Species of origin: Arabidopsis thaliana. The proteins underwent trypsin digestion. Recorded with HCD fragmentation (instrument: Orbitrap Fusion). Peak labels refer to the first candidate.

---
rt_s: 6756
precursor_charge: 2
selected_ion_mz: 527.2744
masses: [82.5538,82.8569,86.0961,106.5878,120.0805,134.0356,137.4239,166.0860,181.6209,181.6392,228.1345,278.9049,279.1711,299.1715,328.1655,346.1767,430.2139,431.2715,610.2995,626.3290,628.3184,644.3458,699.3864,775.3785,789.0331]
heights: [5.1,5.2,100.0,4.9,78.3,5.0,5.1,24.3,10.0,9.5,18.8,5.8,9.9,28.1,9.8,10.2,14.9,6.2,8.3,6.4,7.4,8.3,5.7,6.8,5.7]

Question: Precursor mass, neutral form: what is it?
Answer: 1052.534 Da, i.e. (m/z − 1.00728) × 2.

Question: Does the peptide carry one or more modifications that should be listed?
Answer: No, there is none to report.

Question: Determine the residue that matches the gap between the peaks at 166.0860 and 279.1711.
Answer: A difference of 113.0851 is observed; it matches leucine or isoleucine (L/I), residue mass 113.0841.

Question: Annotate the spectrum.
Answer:
166.09: y1
279.17: y2
228.13: b2
299.17: b3
430.21: b4
628.32: b6
775.38: b7
610.30: b6-H2O
328.17: internal PTF-H2O
346.18: internal PTF
86.10: imm L/I
120.08: imm F

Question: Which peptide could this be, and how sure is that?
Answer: VQAMPTFIF
Estimated confidence: 99%
Other contenders: nothing close

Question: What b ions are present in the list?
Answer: b2, b3, b4, b6 and b7.

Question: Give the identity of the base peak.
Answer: Identity of m/z 86.0961: imm L/I - the immonium ion of leucine or isoleucine.

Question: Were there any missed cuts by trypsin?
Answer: None.